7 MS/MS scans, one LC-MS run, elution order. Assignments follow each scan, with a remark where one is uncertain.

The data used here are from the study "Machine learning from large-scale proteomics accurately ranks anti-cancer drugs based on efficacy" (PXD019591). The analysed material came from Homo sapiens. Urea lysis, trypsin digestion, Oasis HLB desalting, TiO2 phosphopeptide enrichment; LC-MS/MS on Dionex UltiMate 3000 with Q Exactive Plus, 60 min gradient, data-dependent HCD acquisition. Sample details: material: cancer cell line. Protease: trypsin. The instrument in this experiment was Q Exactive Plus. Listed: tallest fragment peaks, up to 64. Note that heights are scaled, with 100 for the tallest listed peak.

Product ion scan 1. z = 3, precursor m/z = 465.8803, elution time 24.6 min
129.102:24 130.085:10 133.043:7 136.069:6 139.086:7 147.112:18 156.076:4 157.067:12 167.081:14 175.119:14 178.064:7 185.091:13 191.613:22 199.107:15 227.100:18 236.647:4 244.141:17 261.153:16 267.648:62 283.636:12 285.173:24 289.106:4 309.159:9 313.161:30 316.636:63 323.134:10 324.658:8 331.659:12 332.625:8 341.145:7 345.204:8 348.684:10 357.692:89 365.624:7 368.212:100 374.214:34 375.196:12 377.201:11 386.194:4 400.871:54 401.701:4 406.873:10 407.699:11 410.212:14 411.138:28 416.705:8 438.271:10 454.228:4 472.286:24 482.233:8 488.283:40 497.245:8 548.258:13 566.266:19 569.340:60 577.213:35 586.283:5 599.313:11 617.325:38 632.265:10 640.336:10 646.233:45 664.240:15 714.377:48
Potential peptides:
1. SRS[Phospho]PSSPELNNK: 0.95
Annotated peaks: 147.112 -> y1, 261.153 -> y2, 375.196 -> y3, 488.283 -> y4, 617.325 -> y5, 714.377 -> y6, 357.692 -> y6(2+), 244.141 -> b2, 411.138 -> b3, 129.102 -> y1-H2O, 130.085 -> y1-NH3, 599.313 -> y5-H2O, 348.684 -> y6-H2O(2+), 313.161 -> b3-H3PO4, 410.212 -> b4-H3PO4, 497.245 -> b5-H3PO4, 577.213 -> b5-H2O, 289.106 -> b5-H2O(2+), 664.240 -> b6-H2O, 332.625 -> b6-H2O(2+), 454.228 -> internal-PELN

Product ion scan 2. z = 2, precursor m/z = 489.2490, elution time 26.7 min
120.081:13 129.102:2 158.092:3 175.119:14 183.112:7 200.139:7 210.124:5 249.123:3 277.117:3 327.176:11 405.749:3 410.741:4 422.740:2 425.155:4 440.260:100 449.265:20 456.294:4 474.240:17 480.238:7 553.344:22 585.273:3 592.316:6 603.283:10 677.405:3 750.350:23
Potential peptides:
1. S[Phospho]RTPPAIR: 0.75
2. SRT[Phospho]PPAIR: 0.25
Annotated peaks for the leading candidate: 175.119 -> y1, 456.294 -> y4, 553.344 -> y5, 405.749 -> y7(2+), 425.155 -> b3, 158.092 -> y1-NH3, 327.176 -> b3-H3PO4, 592.316 -> b6-H3PO4, 440.260 -> p-H3PO4(2+)

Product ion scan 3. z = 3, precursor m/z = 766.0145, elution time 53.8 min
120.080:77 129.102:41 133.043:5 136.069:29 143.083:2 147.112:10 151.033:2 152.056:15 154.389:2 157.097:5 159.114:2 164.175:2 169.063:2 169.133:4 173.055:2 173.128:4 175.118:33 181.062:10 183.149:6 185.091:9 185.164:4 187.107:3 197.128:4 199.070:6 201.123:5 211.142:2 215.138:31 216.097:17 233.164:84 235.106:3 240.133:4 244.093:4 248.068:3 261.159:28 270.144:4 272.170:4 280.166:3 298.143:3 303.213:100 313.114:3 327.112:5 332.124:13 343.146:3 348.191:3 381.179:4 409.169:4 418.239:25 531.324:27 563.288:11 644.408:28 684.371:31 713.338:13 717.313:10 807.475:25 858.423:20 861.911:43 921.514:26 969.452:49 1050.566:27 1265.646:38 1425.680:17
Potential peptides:
1. IFSQDS[Phospho]LC[Carbamidomethyl]SQENYIIDKR: 0.98
Annotated peaks: 175.118 -> y1, 303.213 -> y2, 418.239 -> y3, 531.324 -> y4, 644.408 -> y5, 807.475 -> y6, 921.514 -> y7, 1050.566 -> y8, 1265.646 -> y10, 1425.680 -> y11, 713.338 -> y11(2+), 261.159 -> b2, 348.191 -> b3, 861.911 -> y14-H3PO4(2+), 969.452 -> y16-H3PO4(2+), 233.164 -> a2, 216.097 -> internal-SQ, 235.106 -> internal-FS, 244.093 -> internal-QD, 248.068 -> internal-C[Carbamidomethyl]S, 120.080 -> immonium F, 133.043 -> immonium C(cam)

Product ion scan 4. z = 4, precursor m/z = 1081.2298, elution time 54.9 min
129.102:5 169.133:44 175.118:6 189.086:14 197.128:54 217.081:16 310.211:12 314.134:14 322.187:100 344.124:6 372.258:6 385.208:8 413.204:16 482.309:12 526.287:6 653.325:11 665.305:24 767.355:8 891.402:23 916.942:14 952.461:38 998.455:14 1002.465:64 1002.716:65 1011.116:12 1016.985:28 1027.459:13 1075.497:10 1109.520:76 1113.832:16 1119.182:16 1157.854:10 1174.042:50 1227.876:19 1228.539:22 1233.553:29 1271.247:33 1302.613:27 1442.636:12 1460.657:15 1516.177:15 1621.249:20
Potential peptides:
1. SEPVINNDNPLES[Phospho]NDEKEGQEATC[Carbamidomethyl]SRPQIVPEPMDFR: 0.90
Annotated peaks: 175.118 -> y1, 322.187 -> y2, 665.305 -> y5, 891.402 -> y7, 916.942 -> y15(2+), 952.461 -> y16(2+), 1016.985 -> y17(2+), 1109.520 -> y19(2+), 1174.042 -> y20(2+), 1302.613 -> y22(2+), 1113.832 -> y28(3+), 217.081 -> b2, 314.134 -> b3, 413.204 -> b4, 526.287 -> b5, 1516.177 -> y26-H3PO4(2+), 1621.249 -> y28-H3PO4(2+), 189.086 -> a2, 385.208 -> a4, 169.133 -> internal-PV-CO, 197.128 -> internal-PV, 310.211 -> internal-PVI, 344.124 -> internal-PMD, 653.325 -> internal-PVINND

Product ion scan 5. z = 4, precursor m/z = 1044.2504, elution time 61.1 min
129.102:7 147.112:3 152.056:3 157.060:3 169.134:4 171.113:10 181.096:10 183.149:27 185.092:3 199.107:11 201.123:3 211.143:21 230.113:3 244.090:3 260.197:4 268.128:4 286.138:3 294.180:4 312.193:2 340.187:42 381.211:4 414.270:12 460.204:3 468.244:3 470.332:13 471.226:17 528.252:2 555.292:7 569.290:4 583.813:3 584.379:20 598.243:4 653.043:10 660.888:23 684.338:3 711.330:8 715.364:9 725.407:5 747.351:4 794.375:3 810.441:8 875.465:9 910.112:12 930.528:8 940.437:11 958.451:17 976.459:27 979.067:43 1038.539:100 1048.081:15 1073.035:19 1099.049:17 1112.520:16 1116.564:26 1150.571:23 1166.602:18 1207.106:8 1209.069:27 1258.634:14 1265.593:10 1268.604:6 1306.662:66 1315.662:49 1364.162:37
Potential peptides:
1. SSSPTSSLTQPIEMPTLSSS[Phospho]PTEERPTVGPGQQDNPLLK: 0.85
Annotated peaks: 147.112 -> y1, 260.197 -> y2, 470.332 -> y4, 584.379 -> y5, 555.292 -> y10(2+), 1166.602 -> y11, 583.813 -> y11(2+), 810.441 -> y15(2+), 1038.539 -> y19(2+), 1209.069 -> y22(2+), 1265.593 -> y23(2+), 910.112 -> y25(3+), 460.204 -> b5, 747.351 -> b8, 976.459 -> b10, 129.102 -> y1-H2O, 1073.035 -> y20-H3PO4(2+), 1116.564 -> y21-H3PO4(2+), 157.060 -> b2-H2O, 244.090 -> b3-H2O, 958.451 -> b10-H2O, 171.113 -> internal-PT-CO, 181.096 -> internal-PT-H2O, 183.149 -> internal-PI-CO, 185.092 -> internal-SP, 199.107 -> internal-PT, 201.123 -> internal-SL, 211.143 -> internal-PI, 230.113 -> internal-TQ, 268.128 -> internal-SPT-H2O, 286.138 -> internal-SPT, 294.180 -> internal-PTL-H2O, 312.193 -> internal-PTL, 340.187 -> internal-PIE, 468.244 -> internal-QPIE, 471.226 -> internal-PIEM

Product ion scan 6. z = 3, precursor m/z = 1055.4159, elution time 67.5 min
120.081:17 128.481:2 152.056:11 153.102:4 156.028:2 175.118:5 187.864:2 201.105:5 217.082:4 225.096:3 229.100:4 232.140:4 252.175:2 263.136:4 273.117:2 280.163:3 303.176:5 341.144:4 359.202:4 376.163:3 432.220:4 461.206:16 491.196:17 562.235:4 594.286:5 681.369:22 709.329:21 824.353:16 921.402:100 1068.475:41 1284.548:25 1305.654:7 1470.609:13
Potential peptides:
1. GSQMSTDTMVS[Phospho]NPMFDASEFPDNYEAGR: 0.35
2. GSQMS[Phospho]TDTMVSNPMFDASEFPDNYEAGR: 0.20
3. GSQMSTDT[Phospho]MVSNPMFDASEFPDNYEAGR: 0.20
4. GSQMST[Phospho]DTMVSNPMFDASEFPDNYEAGR: 0.10
Annotated peaks for the leading candidate: 175.118 -> y1, 232.140 -> y2, 303.176 -> y3, 432.220 -> y4, 709.329 -> y6, 824.353 -> y7, 921.402 -> y8, 461.206 -> y8(2+), 1068.475 -> y9, 1284.548 -> y11, 1470.609 -> y13, 273.117 -> b3, 491.196 -> b5, 201.105 -> internal-PM-CO, 217.082 -> internal-TD, 229.100 -> internal-PM, 562.235 -> internal-PMFDA, 120.081 -> immonium F

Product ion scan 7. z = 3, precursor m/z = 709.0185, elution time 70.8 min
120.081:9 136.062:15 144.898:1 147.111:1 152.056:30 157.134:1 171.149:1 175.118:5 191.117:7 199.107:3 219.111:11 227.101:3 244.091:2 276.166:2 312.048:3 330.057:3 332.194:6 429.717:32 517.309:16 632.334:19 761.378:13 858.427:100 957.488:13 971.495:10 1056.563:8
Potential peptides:
1. AFLASLS[Phospho]PAMVVPEDQLTR: 0.85
2. AFLAS[Phospho]LSPAMVVPEDQLTR: 0.15
Annotated peaks for the leading candidate: 175.118 -> y1, 276.166 -> y2, 517.309 -> y4, 632.334 -> y5, 761.378 -> y6, 858.427 -> y7, 429.717 -> y7(2+), 957.488 -> y8, 1056.563 -> y9, 219.111 -> b2, 332.194 -> b3, 971.495 -> b10-H3PO4, 191.117 -> a2, 199.107 -> internal-PE-CO, 227.101 -> internal-PE, 244.091 -> internal-DQ, 120.081 -> immonium F